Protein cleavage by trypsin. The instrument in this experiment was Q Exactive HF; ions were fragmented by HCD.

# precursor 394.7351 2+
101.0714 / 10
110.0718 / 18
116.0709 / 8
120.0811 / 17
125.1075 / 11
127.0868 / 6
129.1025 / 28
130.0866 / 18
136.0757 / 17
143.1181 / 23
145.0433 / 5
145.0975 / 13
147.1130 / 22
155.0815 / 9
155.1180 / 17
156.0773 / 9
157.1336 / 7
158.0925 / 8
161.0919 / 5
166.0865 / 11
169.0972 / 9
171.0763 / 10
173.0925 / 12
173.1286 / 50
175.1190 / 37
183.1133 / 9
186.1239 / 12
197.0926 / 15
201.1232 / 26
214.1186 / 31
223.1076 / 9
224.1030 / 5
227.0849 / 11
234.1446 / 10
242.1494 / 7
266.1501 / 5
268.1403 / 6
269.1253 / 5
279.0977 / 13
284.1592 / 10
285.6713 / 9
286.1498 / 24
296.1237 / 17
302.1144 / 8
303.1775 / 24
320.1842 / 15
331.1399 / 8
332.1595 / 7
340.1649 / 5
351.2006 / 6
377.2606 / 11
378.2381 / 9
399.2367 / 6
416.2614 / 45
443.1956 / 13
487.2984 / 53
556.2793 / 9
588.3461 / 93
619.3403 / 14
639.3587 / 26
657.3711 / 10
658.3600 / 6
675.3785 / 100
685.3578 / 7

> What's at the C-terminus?
R, arginine.

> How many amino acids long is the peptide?
7 residues long.

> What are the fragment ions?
[(175.1190, "y1"), (303.1775, "y2"), (416.2614, "y3"), (487.2984, "y4"), (588.3461, "y5"), (675.3785, "y6"), (201.1232, "b2"), (158.0925, "y1-NH3"), (286.1498, "y2-NH3"), (399.2367, "y3-NH3"), (285.6713, "y5-H2O^2"), (657.3711, "y6-H2O"), (183.1133, "b2-H2O"), (284.1592, "b3-H2O"), (173.1286, "a2"), (145.0975, "int. TA-CO"), (155.0815, "int. TA-H2O"), (173.0925, "int. TA"), (242.1494, "int. IQ"), (101.0714, "immonium Q")]

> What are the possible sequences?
{"LSTAIQR": "confident"}

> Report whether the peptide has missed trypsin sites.
It has none.

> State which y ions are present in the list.
y1, y2, y3, y4, y5 and y6.

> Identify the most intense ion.
That peak, m/z 675.3785, is y6: the last 6 residues (STAIQR), charge 1+.

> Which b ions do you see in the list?
b2.